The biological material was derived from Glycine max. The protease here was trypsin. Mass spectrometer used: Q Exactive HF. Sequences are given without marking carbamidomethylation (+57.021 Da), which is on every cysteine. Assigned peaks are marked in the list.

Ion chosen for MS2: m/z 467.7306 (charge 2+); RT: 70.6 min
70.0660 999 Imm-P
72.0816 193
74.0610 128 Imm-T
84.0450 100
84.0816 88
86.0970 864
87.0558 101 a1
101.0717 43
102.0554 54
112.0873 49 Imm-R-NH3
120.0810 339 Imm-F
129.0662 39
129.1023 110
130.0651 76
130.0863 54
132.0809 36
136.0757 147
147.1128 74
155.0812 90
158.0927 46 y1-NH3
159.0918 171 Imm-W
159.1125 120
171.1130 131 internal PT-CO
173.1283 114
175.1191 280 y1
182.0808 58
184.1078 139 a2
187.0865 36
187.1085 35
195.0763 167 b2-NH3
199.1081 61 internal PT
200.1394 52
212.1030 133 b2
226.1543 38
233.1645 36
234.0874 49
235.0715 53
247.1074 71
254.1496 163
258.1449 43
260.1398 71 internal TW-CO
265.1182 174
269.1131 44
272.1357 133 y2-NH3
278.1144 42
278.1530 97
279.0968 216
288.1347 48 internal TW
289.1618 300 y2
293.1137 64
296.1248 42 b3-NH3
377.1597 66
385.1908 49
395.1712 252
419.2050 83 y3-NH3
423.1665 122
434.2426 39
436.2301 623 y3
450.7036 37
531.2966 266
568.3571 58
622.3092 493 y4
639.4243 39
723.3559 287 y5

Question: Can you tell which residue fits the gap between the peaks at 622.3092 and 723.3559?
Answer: The spacing comes out at 101.0467. That corresponds to threonine (T), residue mass 101.0477.

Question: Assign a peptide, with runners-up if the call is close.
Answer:
1. NPTWFNR | confident, 99%

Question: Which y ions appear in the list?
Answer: y1, y2, y3, y4 and y5.

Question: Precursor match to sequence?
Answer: The calculated value is m/z 467.7301, and the resulting error is +1.0 ppm.